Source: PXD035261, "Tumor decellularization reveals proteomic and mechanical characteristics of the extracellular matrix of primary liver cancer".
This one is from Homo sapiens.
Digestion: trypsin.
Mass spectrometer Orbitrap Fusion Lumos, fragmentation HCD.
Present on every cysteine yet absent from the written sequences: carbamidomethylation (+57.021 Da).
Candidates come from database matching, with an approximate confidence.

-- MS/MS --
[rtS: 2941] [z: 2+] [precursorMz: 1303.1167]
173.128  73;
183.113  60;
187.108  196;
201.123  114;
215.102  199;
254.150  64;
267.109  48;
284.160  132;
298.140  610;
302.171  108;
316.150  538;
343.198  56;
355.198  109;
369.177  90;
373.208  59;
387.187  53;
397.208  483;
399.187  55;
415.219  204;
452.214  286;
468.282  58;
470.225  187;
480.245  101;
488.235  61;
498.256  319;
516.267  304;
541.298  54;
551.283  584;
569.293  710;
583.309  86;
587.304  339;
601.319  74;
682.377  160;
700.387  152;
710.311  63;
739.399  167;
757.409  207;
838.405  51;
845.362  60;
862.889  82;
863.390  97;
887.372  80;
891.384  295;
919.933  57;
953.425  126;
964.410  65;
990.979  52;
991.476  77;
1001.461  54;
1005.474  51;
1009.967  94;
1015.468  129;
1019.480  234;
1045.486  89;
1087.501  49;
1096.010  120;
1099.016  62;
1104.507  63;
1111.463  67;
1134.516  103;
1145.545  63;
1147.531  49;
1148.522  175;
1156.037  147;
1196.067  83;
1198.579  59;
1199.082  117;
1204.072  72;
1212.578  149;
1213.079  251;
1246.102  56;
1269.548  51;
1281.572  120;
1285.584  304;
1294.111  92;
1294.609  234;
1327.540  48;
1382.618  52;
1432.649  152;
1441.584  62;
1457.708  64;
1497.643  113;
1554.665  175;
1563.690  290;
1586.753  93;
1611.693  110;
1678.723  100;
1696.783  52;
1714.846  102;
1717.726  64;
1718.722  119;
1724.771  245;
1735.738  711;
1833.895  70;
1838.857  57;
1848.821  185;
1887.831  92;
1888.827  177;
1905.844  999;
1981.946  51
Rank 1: DVTVTAIGIGDMFHEKHESENLY
Reliability: high
Modifications: none; Intensity explained: 73%; Measured neutral mass: 2604.219 Da; Residues the ladder does not order: D1-V2, H17-E18, S19-E20
Peak assignments: 1905.844 y16, 1735.738 y14, 569.293 b6-H2O, 298.140 b3-H2O, 316.150 b3, 397.208 b4-H2O, 587.304 b6, 498.256 b5-H2O, 1285.584 y10, 516.267 b5, 891.384 y7, 1563.690 y12, 1213.079 b22^2 iso1, 1019.480 y8, 1294.609 precursor-NH3^2, 757.409 b8, 415.219 b4, 215.102 b2, 187.108 a2, 1848.821 y15, 1888.827 y16-NH3, 1148.522 y9, 739.399 b8-H2O, 682.377 b7-H2O, 700.387 b7, 1432.649 y11, 1212.578 b22^2, 1156.037 b21^2, 284.160 internal TVT-H2O, 953.425 y16^2, 1096.010 y19^2, 1718.722 y14-NH3, 201.123 internal VT, 302.171 internal TVT, 1714.846 b16, 1678.723 y13, 1009.967 y17^2, 1586.753 b15, 1887.831 y16-H2O, 1294.111 precursor-H2O^2, 1045.486 y18^2, 1196.067 y21^2, 991.476 b18^2 iso1, 173.128 internal VT-CO, 1204.072 b22-NH3^2, 1833.895 b17-H2O, 1717.726 y14-H2O, 1457.708 b14, 1145.545 y20^2, 1099.016 b20^2, 183.113 internal VT-H2O, 373.208 internal TVTA, 343.198 internal TAIG, 1001.461 y8-H2O, 990.979 b18^2, 1087.501 y19-NH3^2, 1147.531 b21-NH3^2, 267.109 internal HE